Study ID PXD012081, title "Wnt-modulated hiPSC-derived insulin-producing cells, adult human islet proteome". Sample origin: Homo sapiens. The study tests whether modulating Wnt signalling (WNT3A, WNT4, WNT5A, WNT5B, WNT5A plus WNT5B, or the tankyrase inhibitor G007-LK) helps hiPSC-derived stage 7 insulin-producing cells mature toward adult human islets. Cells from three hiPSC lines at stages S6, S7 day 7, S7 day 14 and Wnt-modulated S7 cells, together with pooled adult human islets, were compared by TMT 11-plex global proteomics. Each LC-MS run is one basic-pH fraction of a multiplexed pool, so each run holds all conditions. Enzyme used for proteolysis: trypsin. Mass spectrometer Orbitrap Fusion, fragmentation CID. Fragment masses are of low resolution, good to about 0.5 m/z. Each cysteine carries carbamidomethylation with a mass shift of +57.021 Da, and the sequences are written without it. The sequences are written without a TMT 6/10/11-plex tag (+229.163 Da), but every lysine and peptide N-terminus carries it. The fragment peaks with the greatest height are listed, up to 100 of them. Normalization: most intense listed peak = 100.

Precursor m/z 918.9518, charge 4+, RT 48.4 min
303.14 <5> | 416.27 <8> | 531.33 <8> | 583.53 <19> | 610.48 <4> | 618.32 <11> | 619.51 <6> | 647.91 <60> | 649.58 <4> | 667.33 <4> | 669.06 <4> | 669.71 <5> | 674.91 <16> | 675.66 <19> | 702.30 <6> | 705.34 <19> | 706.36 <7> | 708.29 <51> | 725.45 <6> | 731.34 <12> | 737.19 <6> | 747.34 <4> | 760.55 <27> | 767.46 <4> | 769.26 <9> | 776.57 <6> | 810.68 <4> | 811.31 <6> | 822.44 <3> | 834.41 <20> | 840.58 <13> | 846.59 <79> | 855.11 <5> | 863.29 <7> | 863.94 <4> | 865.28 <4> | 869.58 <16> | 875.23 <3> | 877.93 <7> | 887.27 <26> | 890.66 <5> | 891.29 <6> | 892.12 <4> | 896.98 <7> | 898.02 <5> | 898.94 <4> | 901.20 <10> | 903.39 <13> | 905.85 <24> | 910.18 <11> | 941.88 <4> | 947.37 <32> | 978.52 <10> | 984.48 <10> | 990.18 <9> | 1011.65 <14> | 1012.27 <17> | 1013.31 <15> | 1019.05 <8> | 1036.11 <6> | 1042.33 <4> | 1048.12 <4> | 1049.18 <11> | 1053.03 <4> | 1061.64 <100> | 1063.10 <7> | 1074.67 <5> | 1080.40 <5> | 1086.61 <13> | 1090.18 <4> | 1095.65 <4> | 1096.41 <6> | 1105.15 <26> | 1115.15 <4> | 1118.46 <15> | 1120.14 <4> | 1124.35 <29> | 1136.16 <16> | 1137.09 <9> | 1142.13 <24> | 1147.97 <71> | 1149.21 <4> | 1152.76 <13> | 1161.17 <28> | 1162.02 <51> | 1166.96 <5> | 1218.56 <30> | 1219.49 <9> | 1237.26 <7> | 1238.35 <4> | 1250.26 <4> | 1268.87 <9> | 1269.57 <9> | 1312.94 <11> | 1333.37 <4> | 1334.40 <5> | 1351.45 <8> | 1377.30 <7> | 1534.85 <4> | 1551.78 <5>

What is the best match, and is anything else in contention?
YAESQKEPQTCNQVSLNTSQSESSDLAGR, probability 99%

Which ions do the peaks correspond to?
303.14 [y3+] | 416.27 [y4+] | 531.33 [y5+] | 583.53 [b6++] | 618.32 [y6+] | 647.91 [b7++] | 705.34 [y7+] | 706.36 [y7+ 13C] | 760.55 [b9++] | 776.57 [y15++] | 834.41 [y8+] | 903.39 [y9-H2O+] | 947.37 [y18++] | 1012.27 [b13++] | 1061.64 [b14++] | 1105.15 [b15++] | 1118.46 [y11-H2O+] | 1152.76 [b16-H2O++] | 1162.02 [b16++] | 1218.56 [b17++] | 1269.57 [b18++] | 1312.94 [b19++] | 1551.78 [y15+]

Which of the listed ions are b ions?
b6, b7, b9, b13, b14, b15, b16, b17, b18 and b19.

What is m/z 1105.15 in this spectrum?
m/z 1105.15, ion b15++, the first 15 residues (YAESQKEPQTCNQVS), charge 2+.

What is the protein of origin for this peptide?
Bridge-like lipid transfer protein family member 3B (BLTP3B, A0JNW5), residues 734 to 762.

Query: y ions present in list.
y3, y4, y5, y6, y7, y8, y15 and y18.